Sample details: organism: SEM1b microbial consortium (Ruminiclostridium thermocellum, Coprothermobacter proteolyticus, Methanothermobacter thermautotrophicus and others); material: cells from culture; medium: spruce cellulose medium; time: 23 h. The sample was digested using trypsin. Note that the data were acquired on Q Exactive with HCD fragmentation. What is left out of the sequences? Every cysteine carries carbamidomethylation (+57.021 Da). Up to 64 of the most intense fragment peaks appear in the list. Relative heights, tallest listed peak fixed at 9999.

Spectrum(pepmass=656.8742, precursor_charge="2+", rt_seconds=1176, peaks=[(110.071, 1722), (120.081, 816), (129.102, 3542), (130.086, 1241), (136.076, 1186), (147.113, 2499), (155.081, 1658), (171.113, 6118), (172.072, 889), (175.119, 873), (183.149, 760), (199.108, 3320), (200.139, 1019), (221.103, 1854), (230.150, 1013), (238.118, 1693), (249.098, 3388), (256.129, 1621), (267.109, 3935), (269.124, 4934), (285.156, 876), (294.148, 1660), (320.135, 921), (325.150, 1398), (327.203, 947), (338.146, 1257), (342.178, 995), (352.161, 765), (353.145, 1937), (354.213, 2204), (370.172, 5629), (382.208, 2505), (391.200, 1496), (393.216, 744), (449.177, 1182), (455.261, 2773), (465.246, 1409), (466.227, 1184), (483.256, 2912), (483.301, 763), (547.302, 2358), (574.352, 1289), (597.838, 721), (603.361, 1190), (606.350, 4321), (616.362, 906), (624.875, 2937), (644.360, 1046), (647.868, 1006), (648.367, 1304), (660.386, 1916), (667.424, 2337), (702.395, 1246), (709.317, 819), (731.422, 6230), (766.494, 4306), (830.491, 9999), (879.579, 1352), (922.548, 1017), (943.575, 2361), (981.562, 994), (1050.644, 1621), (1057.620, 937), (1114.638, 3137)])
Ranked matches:
1. TPGNIVAIRPM[+15.9949]K, probability 99%
Calculated mass: 1311.7333 Da; Matched intensity: 78%; Cleavages seen: 11 of 11; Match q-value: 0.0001; Source protein: Cell shape-determining protein MreB (mreB, A3DBK0); Residues: 57-68; Protein's organism: Acetivibrio thermocellus
Labelled peaks:
mz,ion
129.102,y1-18
130.086,y1-17
147.113,y1
155.081,int PG
171.113,a2
172.072,int GN
199.108,b2
230.150,y2-64
238.118,b3-18
256.129,b3
269.124,int PGN
285.156,int GNI
294.148,y2
327.203,y3-64
342.178,a4
352.161,b4-18
353.145,b4-17
370.172,b4
382.208,int PGNI
391.200,y3
455.261,a5
465.246,b5-18
466.227,b5-17
483.256,b5
483.301,y4-64
547.302,y4
574.352,y11-64^2
597.838,y11-17^2
606.350,y11^2
624.875,precursor-64^2
647.868,precursor-18^2
648.367,precursor-18^2 M+1
660.386,y5
667.424,y6-64
731.422,y6
766.494,y7-64
830.491,y7
879.579,y8-64
922.548,b9
943.575,y8
1050.644,y10-64
1057.620,y9
1114.638,y10